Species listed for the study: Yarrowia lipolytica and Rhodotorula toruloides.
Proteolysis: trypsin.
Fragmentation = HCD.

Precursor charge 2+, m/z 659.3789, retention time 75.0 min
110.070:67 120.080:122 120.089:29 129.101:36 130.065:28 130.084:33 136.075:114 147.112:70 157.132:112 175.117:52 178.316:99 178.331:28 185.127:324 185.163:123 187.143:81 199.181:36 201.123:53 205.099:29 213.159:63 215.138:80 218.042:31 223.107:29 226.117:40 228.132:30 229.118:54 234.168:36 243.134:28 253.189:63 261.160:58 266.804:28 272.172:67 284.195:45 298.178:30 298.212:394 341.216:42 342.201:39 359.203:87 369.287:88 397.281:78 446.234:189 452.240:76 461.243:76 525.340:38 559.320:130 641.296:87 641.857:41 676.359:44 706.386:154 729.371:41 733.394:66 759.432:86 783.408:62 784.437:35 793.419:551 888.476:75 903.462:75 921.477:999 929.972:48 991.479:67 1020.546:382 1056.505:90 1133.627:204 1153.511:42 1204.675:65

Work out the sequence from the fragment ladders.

The 2+ precursor at m/z 659.3789 corresponds to a neutral mass of 1316.743 Da.

y series | from C-terminus | start H2O + H+ (19.018):
y1 175.117: +156.099 = R
y2 272.172: +97.055 = P
y3 359.203: +87.031 = S
y4 446.234: +87.031 = S
y5 559.320: +113.086 = L/I
y6 706.386: +147.066 = F
y7 793.419: +87.033 = S
y8 921.477: +128.058 = Q
y9 1020.546: +99.069 = V
y10 1133.627: +113.081 = L/I
y11 1204.675: +71.048 = A
From the last y ion to the intact peptide (MH+): 113.08 = L/I

b ladder, read from the N-terminal end, beginning with a proton (1.007):
b2 185.127: +184.120 = possibly A + L/I (order not shown)
b3 298.212: +113.085 = L/I
b4 397.281: +99.069 = V
b5 525.340: +128.059 = Q
b7 759.432: +234.092 = possibly A + Y, or F + S, or H + P (order not shown)

Match: IALVQSFLSSPR, calculated mass 1316.745 Da. The ladders do not distinguish L from I.

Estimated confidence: confident, 99%
Peak assignments: 175.117 [y1], 272.172 [y2], 359.203 [y3], 446.234 [y4], 559.320 [y5], 706.386 [y6], 793.419 [y7], 921.477 [y8], 461.243 [y8++], 1020.546 [y9], 1133.627 [y10], 1204.675 [y11], 185.127 [b2], 298.212 [b3], 397.281 [b4], 525.340 [b5], 759.432 [b7], 903.462 [y8-H2O], 452.240 [y8-H2O++], 157.132 [a2], 369.287 [a4], 185.163 [internal-LV-CO], 201.123 [internal-LS], 213.159 [internal-LV], 228.132 [internal-VQ], 261.160 [internal-FL], 284.195 [internal-ALV], 341.216 [internal-LVQ], 120.080 [immonium F]